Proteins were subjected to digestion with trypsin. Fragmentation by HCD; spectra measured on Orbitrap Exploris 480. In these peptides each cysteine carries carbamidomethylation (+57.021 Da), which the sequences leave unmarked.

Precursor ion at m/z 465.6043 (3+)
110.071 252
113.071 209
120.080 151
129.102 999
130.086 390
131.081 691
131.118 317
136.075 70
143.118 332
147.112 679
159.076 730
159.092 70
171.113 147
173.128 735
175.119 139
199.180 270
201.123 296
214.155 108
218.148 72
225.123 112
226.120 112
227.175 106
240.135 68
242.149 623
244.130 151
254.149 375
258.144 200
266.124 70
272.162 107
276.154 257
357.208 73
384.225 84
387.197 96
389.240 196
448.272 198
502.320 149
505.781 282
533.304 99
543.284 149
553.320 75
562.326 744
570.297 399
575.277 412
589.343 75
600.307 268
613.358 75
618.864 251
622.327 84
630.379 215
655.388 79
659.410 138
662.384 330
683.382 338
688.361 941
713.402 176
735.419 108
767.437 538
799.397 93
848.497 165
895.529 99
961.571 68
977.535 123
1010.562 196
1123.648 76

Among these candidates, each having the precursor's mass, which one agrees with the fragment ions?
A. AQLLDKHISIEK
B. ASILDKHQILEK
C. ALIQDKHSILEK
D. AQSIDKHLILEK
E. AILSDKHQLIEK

Answer: B
Count the b and y ions that match: 4 for A, 17 for B, 5 for C, 5 for D and 12 for E.

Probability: 0.99
Annotation:
110.071 → immonium H
129.102 → y1-H2O
130.086 → y1-NH3
131.081 → a2
147.112 → y1
159.076 → b2
173.128 → SI-CO internal
199.180 → IL-CO internal
201.123 → SI internal
214.155 → QI-CO internal
227.175 → IL internal
242.149 → QI internal
244.130 → DK internal
254.149 → b3-H2O
258.144 → y2-H2O
266.124 → HQ internal
272.162 → b3
276.154 → y2
384.225 → y6^2
389.240 → y3
448.272 → y7^2
502.320 → y4
505.781 → y8^2
553.320 → y9-H2O^2
562.326 → y9^2
613.358 → y5-NH3
618.864 → y10^2
630.379 → y5
662.384 → y11^2
767.437 → y6
895.529 → y7
1010.562 → y8
1123.648 → y9
Likely interfering peptide: RGEAVGLLGPNGAGK (3+), giving y6 543.284, b6 570.297, y7 600.307, b7 683.382